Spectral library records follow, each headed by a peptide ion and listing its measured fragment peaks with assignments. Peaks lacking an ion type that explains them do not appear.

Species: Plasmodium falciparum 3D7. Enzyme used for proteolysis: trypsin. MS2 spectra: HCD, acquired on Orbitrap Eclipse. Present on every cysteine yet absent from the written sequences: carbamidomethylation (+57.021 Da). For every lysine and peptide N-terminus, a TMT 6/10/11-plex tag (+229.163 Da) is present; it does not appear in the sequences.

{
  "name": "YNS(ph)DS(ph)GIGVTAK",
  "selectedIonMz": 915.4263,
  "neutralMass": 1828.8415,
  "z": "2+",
  "data": [[136.076, 5.7, "Y immonium"], [230.170, 100.0, "cleaved tag"], [365.239, 8.4, "a1"], [376.276, 34.4, "y1"], [393.234, 14.4, "b1"], [447.313, 11.8, "y2"], [479.282, 3.5, "a2"], [507.277, 12.2, "b2"], [548.361, 15.5, "y3"], [576.298, 6.6, "b3-98"], [691.325, 10.7, "b4-98"], [704.451, 12.8, "y5"], [874.555, 3.7, "y7"], [943.576, 3.5, "y8-98"]]
}
ID confidence: confident, 99%

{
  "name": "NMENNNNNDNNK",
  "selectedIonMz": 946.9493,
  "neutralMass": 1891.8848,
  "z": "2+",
  "data": [[229.093, 2.5, "internal NN"], [230.170, 100.0, "cleaved tag"], [316.219, 14.3, "a1"], [344.214, 45.8, "b1"], [376.276, 17.1, "y1"], [447.259, 15.6, "a2"], [473.293, 3.4, "y2-17"], [475.254, 19.0, "b2"], [490.319, 11.3, "y2"], [576.302, 10.7, "a3"], [587.271, 1.6, "b3-17"], [587.336, 3.8, "y3-17"], [604.297, 21.6, "b3"], [604.362, 21.6, "y3"], [690.345, 3.7, "a4"], [701.313, 1.6, "b4-17"], [718.340, 13.0, "b4"], [719.389, 5.5, "y4"], [804.388, 4.1, "a5"], [815.356, 2.0, "b5-17"], [816.406, 2.3, "y5-17"], [832.383, 10.5, "b5"], [833.432, 5.3, "y5"], [929.400, 2.5, "b6-17"], [930.447, 2.5, "y6-17"], [938.437, 5.2, "p-17^2"], [1043.441, 2.2, "b7-17"], [1044.491, 2.6, "y7-17"], [1060.468, 4.6, "b7"], [1061.518, 3.0, "y7"], [1157.484, 1.7, "b8-17"], [1158.534, 1.7, "y8-17"], [1174.511, 2.3, "b8"], [1175.559, 1.8, "y8"], [1272.512, 3.4, "b9-17"], [1289.538, 3.8, "b9"], [1386.554, 1.6, "b10-17"]]
}
ID confidence: confident, 99%

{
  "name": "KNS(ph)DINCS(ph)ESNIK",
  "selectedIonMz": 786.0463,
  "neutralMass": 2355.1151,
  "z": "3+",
  "data": [[230.170, 99.9, "cleaved tag"], [294.218, 7.6, "b1^2"], [351.240, 10.4, "b2^2"], [376.276, 75.4, "y1"], [385.750, 21.4, "b3-98^2"], [443.264, 100.0, "b4-98^2"], [489.360, 27.1, "y2"], [492.252, 19.5, "b4^2"], [499.807, 7.3, "b5-98^2"], [556.827, 28.3, "b6-98^2"], [587.429, 10.0, "b1"], [603.403, 19.7, "y3"], [690.436, 30.2, "y4"], [701.472, 6.2, "b2"], [801.468, 9.3, "y5-18"], [819.478, 12.6, "y5"], [885.520, 17.7, "b4-98"], [888.499, 15.0, "y6-98"], [1048.530, 8.5, "y7-98"], [1112.647, 11.1, "b6-98"], [1162.574, 5.3, "y8-98"]]
}
ID confidence: confident, 99%